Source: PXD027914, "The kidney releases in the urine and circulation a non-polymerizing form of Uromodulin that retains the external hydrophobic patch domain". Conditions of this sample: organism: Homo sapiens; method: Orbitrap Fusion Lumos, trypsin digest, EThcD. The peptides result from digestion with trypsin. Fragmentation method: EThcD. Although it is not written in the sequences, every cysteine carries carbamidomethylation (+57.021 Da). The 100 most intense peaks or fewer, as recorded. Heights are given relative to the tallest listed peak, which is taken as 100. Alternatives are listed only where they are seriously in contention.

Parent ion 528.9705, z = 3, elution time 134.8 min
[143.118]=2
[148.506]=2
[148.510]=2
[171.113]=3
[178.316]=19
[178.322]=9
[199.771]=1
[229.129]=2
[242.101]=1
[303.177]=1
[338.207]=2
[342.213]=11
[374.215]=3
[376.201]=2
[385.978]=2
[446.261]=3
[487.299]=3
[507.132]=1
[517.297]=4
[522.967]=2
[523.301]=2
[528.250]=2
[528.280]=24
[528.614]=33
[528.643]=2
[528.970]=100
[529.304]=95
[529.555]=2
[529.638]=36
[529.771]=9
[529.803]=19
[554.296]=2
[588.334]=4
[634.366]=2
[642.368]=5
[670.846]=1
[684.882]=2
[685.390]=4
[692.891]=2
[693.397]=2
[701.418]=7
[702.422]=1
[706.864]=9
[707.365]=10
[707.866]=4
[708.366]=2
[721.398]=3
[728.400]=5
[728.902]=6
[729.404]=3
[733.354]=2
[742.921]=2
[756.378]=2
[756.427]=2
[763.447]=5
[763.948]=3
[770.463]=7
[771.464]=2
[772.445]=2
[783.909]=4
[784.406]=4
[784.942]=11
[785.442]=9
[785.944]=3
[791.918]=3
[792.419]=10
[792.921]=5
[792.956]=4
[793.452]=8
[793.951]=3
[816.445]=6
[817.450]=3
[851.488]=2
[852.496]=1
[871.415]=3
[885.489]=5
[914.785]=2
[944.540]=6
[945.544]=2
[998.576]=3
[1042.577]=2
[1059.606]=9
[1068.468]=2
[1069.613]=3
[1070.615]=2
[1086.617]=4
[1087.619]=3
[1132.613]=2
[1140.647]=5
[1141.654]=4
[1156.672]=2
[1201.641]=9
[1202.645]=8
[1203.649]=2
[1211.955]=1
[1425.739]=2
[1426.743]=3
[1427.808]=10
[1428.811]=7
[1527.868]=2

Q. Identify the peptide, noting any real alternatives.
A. LSLDAALDKAADLLR
Match confidence: 99%

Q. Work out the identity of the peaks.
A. 446.261 c4+, 517.297 c5+, 522.967 parent-H2O+++, 523.301 parent-H2O+++ 13C, 528.970 parent+++, 529.304 parent+++ 13C, 529.638 parent+++ 13C2, 588.334 c6+, 642.368 z6+, 684.882 z13++, 692.891 y13++, 693.397 y13++ 13C, 701.418 c7+, 702.422 c7+ 13C, 728.400 z14++, 728.902 z14++ 13C, 729.404 z14++ 13C2, 792.956 parent++, 793.452 parent++ 13C, 793.951 parent++ 13C2, 816.445 c8+, 817.450 c8+ 13C, 885.489 z8+, 944.540 c9+, 945.544 c9+ 13C, 998.576 z9+, 1069.613 z10+, 1070.615 z10+H+, 1086.617 c11+, 1087.619 c11+ 13C, 1140.647 z11+, 1141.654 z11+H+, 1156.672 y11+, 1201.641 c12+, 1202.645 c12+ 13C, 1203.649 c12+ 13C2, 1427.808 c14+, 1428.811 c14+ 13C

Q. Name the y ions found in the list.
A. y11 and y13.

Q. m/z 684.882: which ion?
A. m/z 684.882 is z13++: the last 13 residues (LDAALDKAADLLR), charge 2+.

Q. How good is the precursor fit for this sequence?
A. From the calculated m/z, 528.9700, an error of +0.9 ppm follows.